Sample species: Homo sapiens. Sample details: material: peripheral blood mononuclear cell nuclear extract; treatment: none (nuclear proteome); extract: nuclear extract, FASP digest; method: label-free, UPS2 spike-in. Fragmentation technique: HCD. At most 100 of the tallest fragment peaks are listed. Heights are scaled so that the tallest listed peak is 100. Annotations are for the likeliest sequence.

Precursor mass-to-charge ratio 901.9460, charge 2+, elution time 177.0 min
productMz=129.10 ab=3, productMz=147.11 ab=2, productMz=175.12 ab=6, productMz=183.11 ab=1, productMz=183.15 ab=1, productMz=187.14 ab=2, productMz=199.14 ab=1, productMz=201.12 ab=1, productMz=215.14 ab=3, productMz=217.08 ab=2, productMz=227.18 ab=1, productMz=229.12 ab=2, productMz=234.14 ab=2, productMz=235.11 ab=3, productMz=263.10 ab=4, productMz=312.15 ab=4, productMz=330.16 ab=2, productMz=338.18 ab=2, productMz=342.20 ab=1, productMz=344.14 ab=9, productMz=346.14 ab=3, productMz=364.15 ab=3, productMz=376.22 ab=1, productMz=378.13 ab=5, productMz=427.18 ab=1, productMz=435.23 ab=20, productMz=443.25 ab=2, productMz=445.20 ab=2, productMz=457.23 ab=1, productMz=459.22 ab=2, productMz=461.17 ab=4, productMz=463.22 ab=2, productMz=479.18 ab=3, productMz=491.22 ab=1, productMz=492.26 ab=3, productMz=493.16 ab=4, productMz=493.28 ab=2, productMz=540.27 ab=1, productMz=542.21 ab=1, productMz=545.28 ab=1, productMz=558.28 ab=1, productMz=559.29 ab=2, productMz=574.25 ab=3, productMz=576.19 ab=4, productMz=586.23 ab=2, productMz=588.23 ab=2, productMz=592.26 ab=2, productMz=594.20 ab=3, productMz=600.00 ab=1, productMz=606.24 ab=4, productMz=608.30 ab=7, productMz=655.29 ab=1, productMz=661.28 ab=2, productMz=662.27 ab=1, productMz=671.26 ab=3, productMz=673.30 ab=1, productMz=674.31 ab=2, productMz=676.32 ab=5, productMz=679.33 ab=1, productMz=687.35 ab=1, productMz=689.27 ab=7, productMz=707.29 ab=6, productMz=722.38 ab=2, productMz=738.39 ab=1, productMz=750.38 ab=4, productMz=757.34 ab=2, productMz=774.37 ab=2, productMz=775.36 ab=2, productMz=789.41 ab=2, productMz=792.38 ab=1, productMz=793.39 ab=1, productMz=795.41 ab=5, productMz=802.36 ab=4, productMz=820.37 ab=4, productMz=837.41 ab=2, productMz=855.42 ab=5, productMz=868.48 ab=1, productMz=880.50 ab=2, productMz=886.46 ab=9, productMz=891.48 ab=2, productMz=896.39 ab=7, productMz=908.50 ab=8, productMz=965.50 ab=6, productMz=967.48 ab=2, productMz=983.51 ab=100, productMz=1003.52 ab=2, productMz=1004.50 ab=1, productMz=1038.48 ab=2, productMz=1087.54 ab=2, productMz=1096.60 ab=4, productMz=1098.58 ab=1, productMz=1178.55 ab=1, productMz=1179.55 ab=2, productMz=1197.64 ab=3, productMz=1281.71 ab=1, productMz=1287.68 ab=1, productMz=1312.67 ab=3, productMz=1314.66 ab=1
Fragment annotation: 129.10 y1-H2O; 147.11 y1; 187.14 int. TL-CO; 201.12 a2; 215.14 int. TL; 217.08 int. DT; 229.12 b2; 234.14 y2; 235.11 int. DF-CO; 263.10 int. DF; 312.15 int. DTL-H2O; 330.16 int. DTL; 344.14 b3; 346.14 int. FDT-H2O; 364.15 int. FDT; 376.22 y4; 378.13 int. DDF; 463.22 a4; 479.18 int. DFDT; 491.22 b4; 492.26 y10²⁺; 493.16 int. DDFD; 493.28 int. PPLGQ; 588.23 b5-H2O; 606.24 b5; 608.30 int. PPLGQD; 676.32 y7; 689.27 b6-H2O; 707.29 b6; 789.41 y8; 792.38 a7; 802.36 b7-H2O; 820.37 b7; 886.46 y9; 965.50 y10-H2O; 983.51 y10; 1096.60 y11; 1197.64 y12; 1312.67 y13
Call: LDDFDTLPPLGQDAASK - very strong
Calculated mass: 1801.8734 Da | Precursor mass error: +2.2 ppm | Cleavages seen: 12 of 16 | Order not fixed by the main ion series: L1-D2, G11-D13